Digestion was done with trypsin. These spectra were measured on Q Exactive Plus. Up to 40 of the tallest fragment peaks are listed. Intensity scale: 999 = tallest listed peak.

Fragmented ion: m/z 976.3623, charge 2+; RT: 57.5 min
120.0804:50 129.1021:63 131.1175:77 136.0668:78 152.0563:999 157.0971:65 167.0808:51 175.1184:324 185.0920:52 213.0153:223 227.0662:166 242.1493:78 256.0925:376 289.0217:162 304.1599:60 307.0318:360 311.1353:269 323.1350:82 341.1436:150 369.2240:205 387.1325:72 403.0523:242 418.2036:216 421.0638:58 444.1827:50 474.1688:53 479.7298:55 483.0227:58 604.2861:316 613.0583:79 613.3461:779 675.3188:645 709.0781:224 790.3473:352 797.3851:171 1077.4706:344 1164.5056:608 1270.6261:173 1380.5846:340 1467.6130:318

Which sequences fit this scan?
* ADS[Phospho]MSSESTWDAWNER	high, 95%

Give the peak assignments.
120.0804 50 unknown
129.1021 63 unknown
131.1175 77 unknown
136.0668 78 unknown
152.0563 999 unknown
157.0971 65 unknown
167.0808 51 unknown
175.1184 324 y1
185.0920 52 unknown
213.0153 223 unknown
227.0662 166 unknown
242.1493 78 unknown
256.0925 376 b3-H3PO4
289.0217 162 unknown
304.1599 60 y2
307.0318 360 unknown
311.1353 269 unknown
323.1350 82 unknown
341.1436 150 unknown
369.2240 205 unknown
387.1325 72 b4-H3PO4
403.0523 242 unknown
418.2036 216 y3
421.0638 58 unknown
444.1827 50 unknown
474.1688 53 b5-H3PO4
479.7298 55 unknown
483.0227 58 unknown
604.2861 316 y4
613.0583 79 unknown
613.3461 779 unknown
675.3188 645 y5
709.0781 224 unknown
790.3473 352 y6
797.3851 171 unknown
1077.4706 344 y8
1164.5056 608 y9
1270.6261 173 unknown
1380.5846 340 y11
1467.6130 318 y12

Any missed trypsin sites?
Missed sites: 0.

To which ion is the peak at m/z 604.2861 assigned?
mz=604.2861; ion=y4; description=the last 4 residues (WNER), charge 1+